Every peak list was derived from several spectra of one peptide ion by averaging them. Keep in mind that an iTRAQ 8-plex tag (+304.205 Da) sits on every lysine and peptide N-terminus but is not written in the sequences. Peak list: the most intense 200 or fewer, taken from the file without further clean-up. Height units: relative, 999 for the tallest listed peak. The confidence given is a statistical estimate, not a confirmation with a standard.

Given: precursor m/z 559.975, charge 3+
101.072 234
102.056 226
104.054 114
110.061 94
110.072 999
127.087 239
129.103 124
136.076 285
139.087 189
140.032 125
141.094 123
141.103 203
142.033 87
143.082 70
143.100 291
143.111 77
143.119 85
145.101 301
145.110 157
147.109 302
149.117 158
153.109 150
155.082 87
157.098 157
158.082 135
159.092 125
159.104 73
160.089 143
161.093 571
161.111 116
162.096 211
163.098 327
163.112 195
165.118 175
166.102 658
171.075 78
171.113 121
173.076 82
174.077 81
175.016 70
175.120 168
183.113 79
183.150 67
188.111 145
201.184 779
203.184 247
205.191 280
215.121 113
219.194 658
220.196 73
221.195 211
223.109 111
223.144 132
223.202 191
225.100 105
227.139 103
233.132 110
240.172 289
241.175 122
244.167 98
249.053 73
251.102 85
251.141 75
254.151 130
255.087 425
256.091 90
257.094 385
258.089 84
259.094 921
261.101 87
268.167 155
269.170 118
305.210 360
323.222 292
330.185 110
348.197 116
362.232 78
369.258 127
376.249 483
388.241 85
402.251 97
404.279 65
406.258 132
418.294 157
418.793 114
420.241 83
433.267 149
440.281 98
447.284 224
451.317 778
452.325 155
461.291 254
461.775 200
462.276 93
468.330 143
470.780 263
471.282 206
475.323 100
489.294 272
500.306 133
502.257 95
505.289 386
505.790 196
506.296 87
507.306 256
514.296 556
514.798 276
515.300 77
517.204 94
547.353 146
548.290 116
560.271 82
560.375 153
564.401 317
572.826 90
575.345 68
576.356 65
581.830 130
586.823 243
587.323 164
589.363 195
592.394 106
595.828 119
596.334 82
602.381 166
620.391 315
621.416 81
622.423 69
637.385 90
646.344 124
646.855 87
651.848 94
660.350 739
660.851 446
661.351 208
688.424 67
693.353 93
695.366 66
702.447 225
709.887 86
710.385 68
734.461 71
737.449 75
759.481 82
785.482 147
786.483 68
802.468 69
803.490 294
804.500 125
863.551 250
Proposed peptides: {"AVNITHSYEVVAA": "99%"}
PTMs: only the fixed ones; Elemental formula: C68[13C]7H120N19[15N]O23; Calculated monoisotopic mass: 1676.9040 Da; Intensity explained: 31%; From protein: Protein YhfA (yhfA, P0ADX1); Location: 122-134; Organism: Escherichia coli; Residues whose order the peaks leave open: none
Interpreted peaks: 102.056 (imm(E)), 110.072 (imm(H)), 136.076 (imm(Y)), 143.082 (y2-H2O), 161.093 (y2), 305.210 (cleaved tag), 376.249 (b1), 461.775 (b6-H2O++), 462.276 (b6-H2O++ M+1), 470.780 (b6++), 471.282 (b6++ M+1), 475.323 (b2), 505.289 (b7-H2O++), 505.790 (b7-H2O++ M+1), 506.296 (b7-H2O++ M+2), 514.296 (b7++), 514.798 (b7++ M+1), 515.300 (b7++ M+2), 517.204 (internal HSYE), 586.823 (b8-H2O++), 587.323 (b8-H2O++ M+1), 589.363 (b3), 595.828 (b8++), 596.334 (b8++ M+1), 660.350 (b9++), 660.851 (b9++ M+1), 661.351 (b9++ M+2), 702.447 (b4), 709.887 (b10++), 710.385 (b10++ M+1), 785.482 (b5-H2O), 786.483 (b5-H2O M+1), 803.490 (b5), 804.500 (b5 M+1)

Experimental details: The sample analysed here came from Escherichia coli. Peptides were fragmented with HCD.